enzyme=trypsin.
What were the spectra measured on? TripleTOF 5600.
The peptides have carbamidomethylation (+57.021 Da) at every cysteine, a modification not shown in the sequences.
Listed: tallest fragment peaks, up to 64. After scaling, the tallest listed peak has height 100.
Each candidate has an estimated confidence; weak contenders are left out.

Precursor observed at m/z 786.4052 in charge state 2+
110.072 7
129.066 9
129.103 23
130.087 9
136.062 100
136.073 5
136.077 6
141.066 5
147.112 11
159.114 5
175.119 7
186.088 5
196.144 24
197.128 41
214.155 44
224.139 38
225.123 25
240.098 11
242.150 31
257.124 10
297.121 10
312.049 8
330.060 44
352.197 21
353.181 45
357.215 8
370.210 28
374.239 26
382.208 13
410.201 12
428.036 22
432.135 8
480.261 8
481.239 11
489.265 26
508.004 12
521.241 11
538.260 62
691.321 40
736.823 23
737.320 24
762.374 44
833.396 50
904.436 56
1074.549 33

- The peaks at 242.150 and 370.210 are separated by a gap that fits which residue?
  The match is glutamine (Q): gap 128.060, residue mass 128.059.

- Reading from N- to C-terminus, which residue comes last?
  Lysine, K.

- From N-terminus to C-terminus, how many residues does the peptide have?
  The peptide is 15 residues long.

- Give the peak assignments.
  m/z 129.10: y1-H2O
m/z 130.09: y1-NH3
m/z 147.11: y1
m/z 186.09: int(QG)
m/z 214.16: a2
m/z 224.14: b2-H2O
m/z 225.12: b2-NH3
m/z 242.15: b2
m/z 257.12: int(QQ)
m/z 352.20: b3-H2O
m/z 353.18: b3-NH3
m/z 357.22: y3-NH3
m/z 370.21: b3
m/z 374.24: y3
m/z 432.14: int(SDDN)
m/z 480.26: b4-H2O
m/z 481.24: b4-NH3
m/z 489.27: y4
m/z 538.26: b5-NH3
m/z 691.32: y6
m/z 762.37: y7
m/z 833.40: y8
m/z 904.44: y9
m/z 1074.55: y11

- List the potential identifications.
  QLQQGLAAASDDNLK (99%)

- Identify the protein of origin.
  Ancillary SecYEG translocon subunit (KPZU09_74410, A0A060VQY9), residues 132 to 146; it is shared, with other genes numbering 8.

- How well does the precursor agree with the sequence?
  The calculated m/z comes out at 786.4048, for an error of +0.5 ppm.

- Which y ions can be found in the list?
  y1, y3, y4, y6, y7, y8, y9 and y11.